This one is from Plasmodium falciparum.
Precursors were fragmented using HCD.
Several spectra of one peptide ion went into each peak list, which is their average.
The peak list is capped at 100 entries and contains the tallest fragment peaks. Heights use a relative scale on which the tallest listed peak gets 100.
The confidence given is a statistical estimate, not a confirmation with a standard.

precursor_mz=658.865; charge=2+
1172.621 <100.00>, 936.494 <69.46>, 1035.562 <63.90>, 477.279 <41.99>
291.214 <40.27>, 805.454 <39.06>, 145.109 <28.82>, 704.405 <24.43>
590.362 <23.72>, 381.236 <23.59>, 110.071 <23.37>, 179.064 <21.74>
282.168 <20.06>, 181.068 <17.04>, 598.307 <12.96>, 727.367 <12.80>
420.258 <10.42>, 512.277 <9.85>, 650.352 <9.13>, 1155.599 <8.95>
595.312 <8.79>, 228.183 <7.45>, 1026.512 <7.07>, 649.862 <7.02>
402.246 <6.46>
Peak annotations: 291.214 (y1 +K(itraq4)), 420.258 (y2 +E), 477.279 (y3 +G), 590.362 (y4 +L), 704.405 (y5 +N), 805.454 (y6 +T), 936.494 (y7 +M), 1035.562 (y8 +V), 282.168 (b1 +(itraq4)-H), 381.236 (b2 +V), 512.277 (b3 +M), 727.367 (b5 +TN), 1026.512 (b8 +LGE), 402.246 (y2-H2O), 595.312 (b4-H2O), 649.862 (p-H2O++), 650.352 (p-NH3++), 110.071 (H immonium), 145.109 (whole tag)
Assignment: (itraq4)-HVMTNLGEK(itraq4)
Certainty: 0.99
Modifications: an iTRAQ 4-plex tag on the N-terminus and an iTRAQ 4-plex tag on K9
Cleavages seen: 8 of 8
From protein: Calmodulin (CAM, P62203)
Residues: 108-116